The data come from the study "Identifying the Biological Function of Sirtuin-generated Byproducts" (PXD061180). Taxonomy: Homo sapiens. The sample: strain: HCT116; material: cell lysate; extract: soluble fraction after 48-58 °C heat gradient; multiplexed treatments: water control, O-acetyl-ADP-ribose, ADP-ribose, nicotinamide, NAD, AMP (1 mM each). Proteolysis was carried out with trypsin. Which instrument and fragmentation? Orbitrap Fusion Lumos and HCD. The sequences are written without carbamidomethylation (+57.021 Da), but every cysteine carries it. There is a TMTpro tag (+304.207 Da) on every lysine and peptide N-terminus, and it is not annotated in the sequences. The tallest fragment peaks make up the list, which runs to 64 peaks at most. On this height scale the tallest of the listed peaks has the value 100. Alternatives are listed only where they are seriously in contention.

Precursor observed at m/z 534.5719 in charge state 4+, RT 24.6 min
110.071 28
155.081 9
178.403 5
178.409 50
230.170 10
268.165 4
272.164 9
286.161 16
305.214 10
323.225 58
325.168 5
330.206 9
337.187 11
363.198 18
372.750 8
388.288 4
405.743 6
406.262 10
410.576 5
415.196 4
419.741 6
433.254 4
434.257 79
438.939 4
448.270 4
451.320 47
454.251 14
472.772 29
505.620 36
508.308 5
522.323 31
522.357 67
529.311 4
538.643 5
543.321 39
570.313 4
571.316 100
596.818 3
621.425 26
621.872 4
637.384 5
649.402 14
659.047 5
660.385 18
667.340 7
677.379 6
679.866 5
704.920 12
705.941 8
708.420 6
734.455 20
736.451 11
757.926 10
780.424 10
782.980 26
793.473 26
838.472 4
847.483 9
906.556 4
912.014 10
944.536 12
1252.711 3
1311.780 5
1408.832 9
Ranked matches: {"EAYGKLEREK": "99%"}
Mods: only the fixed ones; Elemental formula: C77[13C]21H162N18[15N]6O27; Monoisotopic mass: 2134.2568 Da; Cleavages seen: 6 of 9; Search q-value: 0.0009; Source protein: Rab11 family-interacting protein 4 (RAB11FIP4, Q86YS3); Neutral mass: 2134.258 Da; Residues the ladder does not order: A2-Y3, K5-L6, R8-E9
What each peak is: y1 = 451.320; y3 = 736.451; y4++ = 433.254; y6++ = 705.941; y7++ = 734.455; b1 = 434.257; y4-H2O = 847.483; a1 = 406.262; cleaved tag = 305.214